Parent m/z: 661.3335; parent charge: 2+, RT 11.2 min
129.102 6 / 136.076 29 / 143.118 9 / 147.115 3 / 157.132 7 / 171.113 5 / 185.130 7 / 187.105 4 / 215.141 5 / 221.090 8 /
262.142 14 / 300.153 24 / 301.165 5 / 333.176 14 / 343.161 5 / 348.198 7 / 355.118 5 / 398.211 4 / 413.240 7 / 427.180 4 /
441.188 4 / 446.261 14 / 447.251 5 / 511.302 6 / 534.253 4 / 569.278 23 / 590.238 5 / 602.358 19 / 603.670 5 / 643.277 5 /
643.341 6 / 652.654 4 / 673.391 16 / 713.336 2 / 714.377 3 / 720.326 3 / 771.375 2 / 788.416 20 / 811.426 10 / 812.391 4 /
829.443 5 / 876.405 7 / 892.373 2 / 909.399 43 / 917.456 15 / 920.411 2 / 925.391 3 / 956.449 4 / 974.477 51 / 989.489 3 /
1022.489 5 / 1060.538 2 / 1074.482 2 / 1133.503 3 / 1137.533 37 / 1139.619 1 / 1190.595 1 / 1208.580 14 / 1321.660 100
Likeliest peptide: LAYGEDAGVLADK
Certainty: almost certain
Mods: none
Molecular formula: C58H92N14O21
Share of listed intensity explained: 71%
Cleavages seen: 11 of 12
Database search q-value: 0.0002
Order not shown by the fragments: G8-V9
Ions assigned:
129.102: y1-H2O
136.076: imm Y
147.115: y1
157.132: a2
185.130: b2
262.142: y2
300.153: int LAD
333.176: y3
343.161: int DAGV
348.198: b3
446.261: y4
534.253: b5
569.278: y11++
602.358: y6
673.391: y7
720.326: b7
771.375: y8-NH3
788.416: y8
876.405: b9
917.456: y9
974.477: y10
989.489: b10
1060.538: b11
1137.533: y11
1208.580: y12
1321.660: prec

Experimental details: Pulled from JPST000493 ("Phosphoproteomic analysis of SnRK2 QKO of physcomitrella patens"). Experimental condition: organism: Physcomitrella patens. Cleaved with trypsin. Spectra from TripleTOF 5600.